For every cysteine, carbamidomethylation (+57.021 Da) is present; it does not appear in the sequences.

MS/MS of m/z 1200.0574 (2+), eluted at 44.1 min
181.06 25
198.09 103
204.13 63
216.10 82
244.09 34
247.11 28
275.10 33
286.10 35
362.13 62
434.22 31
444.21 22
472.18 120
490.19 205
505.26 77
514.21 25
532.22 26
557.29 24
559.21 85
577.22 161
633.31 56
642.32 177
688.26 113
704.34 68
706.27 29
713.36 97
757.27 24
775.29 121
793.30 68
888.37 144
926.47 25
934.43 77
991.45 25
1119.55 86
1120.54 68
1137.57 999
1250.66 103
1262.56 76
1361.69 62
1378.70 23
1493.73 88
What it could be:
- (-17.03)-QYSQSESLDQIPNNVAHATEGK | very high, 99%
Molecular formula: C101H155N29O39
Error: -1.4 ppm
Bonds covered: 16 of 21
Observed mass: 2398.100 Da
Peak assignments: y11 = 1137.57; b4 = 490.19; y6 = 642.32; b5 = 577.22; b8-H2O = 888.37; b7-H2O = 775.29; b4-H2O = 472.18; b6-H2O = 688.26; internal SQ-H2O = 198.09; y12 = 1250.66; y7 = 713.36; y14 = 1493.73; y11-H2O = 1119.55; b5-H2O = 559.21; internal SQ = 216.10; y5 = 505.26; b11 = 1262.56; y11-NH3 = 1120.54; b7 = 793.30; y2 = 204.13; y13-NH3 = 1361.69; b3 = 362.13; internal PNNVAH = 633.31; internal DQ = 244.09; b2 = 275.10; y4 = 434.22; b6 = 706.27; a2 = 247.11; y9 = 926.47; y13 = 1378.70; internal SLDQ = 444.21

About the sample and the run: The analysed material came from Homo sapiens. The protein sample was treated with trypsin for digestion. MS/MS fragmentation: HCD.